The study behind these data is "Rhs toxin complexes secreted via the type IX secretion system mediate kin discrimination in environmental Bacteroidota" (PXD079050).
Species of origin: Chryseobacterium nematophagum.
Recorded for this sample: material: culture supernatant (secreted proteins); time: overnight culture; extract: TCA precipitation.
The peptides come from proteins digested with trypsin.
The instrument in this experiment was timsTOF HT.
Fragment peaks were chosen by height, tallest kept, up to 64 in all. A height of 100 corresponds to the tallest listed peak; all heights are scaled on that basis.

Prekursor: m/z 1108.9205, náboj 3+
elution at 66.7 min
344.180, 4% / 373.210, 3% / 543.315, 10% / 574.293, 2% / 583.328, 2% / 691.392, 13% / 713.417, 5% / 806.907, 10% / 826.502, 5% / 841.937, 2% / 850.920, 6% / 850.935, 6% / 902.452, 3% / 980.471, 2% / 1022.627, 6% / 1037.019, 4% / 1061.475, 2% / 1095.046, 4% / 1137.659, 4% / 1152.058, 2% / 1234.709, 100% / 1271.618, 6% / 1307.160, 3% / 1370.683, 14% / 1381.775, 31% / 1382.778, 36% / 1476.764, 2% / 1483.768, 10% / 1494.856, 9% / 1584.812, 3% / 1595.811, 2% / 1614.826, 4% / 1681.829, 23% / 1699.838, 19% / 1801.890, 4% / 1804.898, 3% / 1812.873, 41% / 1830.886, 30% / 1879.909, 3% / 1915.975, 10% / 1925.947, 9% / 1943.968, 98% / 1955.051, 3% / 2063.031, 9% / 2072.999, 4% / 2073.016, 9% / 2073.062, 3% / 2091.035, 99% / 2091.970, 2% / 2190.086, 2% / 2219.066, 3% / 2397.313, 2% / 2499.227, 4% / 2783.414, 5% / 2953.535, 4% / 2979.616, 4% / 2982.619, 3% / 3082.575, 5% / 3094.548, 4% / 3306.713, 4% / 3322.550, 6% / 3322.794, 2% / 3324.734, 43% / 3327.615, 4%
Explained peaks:
373.21  y3
543.32  y5
713.42  y7
826.50  y8
1022.63  y10
1137.66  y11
1234.71  y12
1381.78  y13
691.39  y13++
1494.86  y14
1955.05  y18
1061.48  b10
1271.62  b12
1370.68  b13
1483.77  b14
806.91  b15++
1699.84  b16
1830.89  b17
1943.97  b18
2091.04  b19
1152.06  b21++
2499.23  b23
1476.76  b28++
1681.83  b16-H2O
1812.87  b17-H2O
1925.95  b18-H2O
2073.02  b19-H2O
1037.02  b19-H2O++
1915.98  a18
2063.03  a19
3324.73  p
1382.78  y13 isotope
Peptide: TGDTLSDEKNPIVLESMIFPDPVIGIAVEPK (almost certain)
Monoisotopic mass: 3323.7211 Da | Precursor mass error: +5.6 ppm | Explained intensity: 86% | Bond coverage: 15 of 30 | Protein's organism: Chryseobacterium nematophagum | Order taken from the database: T1-N10, P11-I12, P22-V23, G25-I26, A27-V28, E29-K31